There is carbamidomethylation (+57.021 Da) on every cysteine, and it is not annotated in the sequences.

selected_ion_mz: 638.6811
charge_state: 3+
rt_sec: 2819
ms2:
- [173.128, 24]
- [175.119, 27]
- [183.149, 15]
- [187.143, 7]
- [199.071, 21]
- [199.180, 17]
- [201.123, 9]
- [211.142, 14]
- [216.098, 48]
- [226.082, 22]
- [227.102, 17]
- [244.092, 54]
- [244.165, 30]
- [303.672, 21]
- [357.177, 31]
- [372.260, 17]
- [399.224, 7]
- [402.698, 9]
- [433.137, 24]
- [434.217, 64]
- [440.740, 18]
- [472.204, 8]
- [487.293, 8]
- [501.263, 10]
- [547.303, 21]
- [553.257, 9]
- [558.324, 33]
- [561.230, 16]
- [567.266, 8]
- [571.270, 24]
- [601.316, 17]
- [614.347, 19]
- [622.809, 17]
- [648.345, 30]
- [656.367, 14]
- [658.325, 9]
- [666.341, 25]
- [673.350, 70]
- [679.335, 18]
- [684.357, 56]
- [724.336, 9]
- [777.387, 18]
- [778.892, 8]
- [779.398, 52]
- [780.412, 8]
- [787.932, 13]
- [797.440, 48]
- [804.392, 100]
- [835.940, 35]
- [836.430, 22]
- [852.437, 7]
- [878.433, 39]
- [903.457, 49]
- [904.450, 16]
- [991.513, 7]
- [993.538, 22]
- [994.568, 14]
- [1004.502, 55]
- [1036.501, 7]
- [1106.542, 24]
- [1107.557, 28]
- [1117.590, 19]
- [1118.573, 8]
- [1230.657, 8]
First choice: LPESGTVLLTVMDADKPK, 99%
Modifications: none
Formula: C84H144N20O28S
Calculated monoisotopic mass: 1913.0180 Da
Error: +1.8 ppm
Share of listed intensity explained: 48%
Bonds covered: 12 of 17
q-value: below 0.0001
Neutral mass: 1913.021 Da
Labelled peaks:
int TV-CO	173.128
a2	183.149
int TV	201.123
b2	211.142
int PE	227.102
y2	244.165
y3	372.260
y7^2	402.698
int MDAD	433.137
int PESGT	472.204
y4	487.293
y5	558.324
int PESGTV	571.270
y12-H2O^2	656.367
b7-H2O	666.341
y6	673.350
b7	684.357
y15^2	787.932
b8	797.440
y7	804.392
b16^2	835.940
y16^2	852.437
y8	903.457
y9	1004.502
y10	1117.590
y11	1230.657
Likely also present: NELLEAHDITETIGAMR [z=3] - y1 175.119, b2 244.092, b3 357.177, y4 434.217, y5 547.303, y6 648.345, y7 777.387, y8 878.433, y10 1106.542

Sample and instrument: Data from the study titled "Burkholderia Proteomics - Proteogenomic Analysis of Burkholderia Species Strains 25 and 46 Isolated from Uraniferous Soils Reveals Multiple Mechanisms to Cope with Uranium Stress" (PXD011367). The biological material was derived from Burkholderia sp. H5.7(2011). Sample details: strain: SRS-46; genome: SAMN08567954; material: cells; treatment: uranyl nitrate; dose: 1000 µM uranium; time: 1 day; medium: 4 M medium with 0.04% yeast extract. Cleavage enzyme: trypsin. Data were collected on Q Exactive.